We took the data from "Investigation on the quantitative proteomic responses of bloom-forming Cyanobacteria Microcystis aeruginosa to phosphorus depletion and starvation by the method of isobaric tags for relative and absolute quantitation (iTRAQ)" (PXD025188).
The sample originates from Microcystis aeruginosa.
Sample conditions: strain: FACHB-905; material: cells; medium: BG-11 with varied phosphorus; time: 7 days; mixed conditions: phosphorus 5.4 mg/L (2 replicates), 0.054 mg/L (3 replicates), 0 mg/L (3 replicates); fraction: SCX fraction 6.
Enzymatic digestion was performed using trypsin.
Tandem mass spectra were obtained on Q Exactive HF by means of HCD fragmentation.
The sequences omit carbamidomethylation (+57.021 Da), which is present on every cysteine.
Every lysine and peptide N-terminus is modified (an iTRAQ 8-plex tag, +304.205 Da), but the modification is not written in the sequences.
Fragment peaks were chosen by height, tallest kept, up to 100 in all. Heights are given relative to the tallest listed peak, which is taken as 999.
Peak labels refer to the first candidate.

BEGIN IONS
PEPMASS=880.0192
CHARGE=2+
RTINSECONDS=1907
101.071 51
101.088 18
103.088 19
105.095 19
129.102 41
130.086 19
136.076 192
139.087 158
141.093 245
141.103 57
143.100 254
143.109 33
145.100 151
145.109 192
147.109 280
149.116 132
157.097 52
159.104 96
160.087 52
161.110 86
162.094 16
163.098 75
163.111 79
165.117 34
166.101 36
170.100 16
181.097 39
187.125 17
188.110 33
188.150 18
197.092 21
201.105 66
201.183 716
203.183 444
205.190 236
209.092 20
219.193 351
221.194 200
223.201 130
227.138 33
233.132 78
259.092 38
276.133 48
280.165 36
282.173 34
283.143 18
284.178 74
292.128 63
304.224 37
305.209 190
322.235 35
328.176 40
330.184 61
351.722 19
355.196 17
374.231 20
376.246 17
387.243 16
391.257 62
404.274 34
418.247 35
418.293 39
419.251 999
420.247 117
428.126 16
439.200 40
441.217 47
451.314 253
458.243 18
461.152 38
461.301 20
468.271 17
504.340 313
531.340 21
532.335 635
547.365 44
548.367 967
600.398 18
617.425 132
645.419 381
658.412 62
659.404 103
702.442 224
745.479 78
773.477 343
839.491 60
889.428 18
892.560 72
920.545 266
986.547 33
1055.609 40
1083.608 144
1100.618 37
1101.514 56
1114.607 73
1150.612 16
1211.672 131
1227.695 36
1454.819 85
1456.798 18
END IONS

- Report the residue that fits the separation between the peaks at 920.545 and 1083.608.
  A difference of 163.063 is observed; it matches tyrosine (Y), residue mass 163.063.

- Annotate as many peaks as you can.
  451.314 y1 +K | 548.367 y2 +P | 839.491 y4 +YQ | 986.547 y5 +F | 1114.607 y7 +GA | 1227.695 y8 +I | 419.251 b1 +N | 532.335 b2 +L | 645.419 b3 +I | 702.442 b4 +G | 773.477 b5 +A | 920.545 b6 +F | 1083.608 b7 +Y | 1211.672 b8 +Q | 531.340 y2-NH3 | 658.412 y3-H2O | 659.404 y3-NH3 | 391.257 a1 | 504.340 a2 | 617.425 a3 | 745.479 a5 | 1055.609 a7 | 276.133 internal GAF | 292.128 internal YQ | 101.071 immonium Q | 136.076 immonium Y | 305.209 intact tag

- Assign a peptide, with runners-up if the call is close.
  NLIGAFYQPK
How sure: secure

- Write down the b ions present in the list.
  b1, b2, b3, b4, b5, b6, b7 and b8.

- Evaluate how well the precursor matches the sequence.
  The m/z should be 880.0218 in theory, so the error is -2.9 ppm.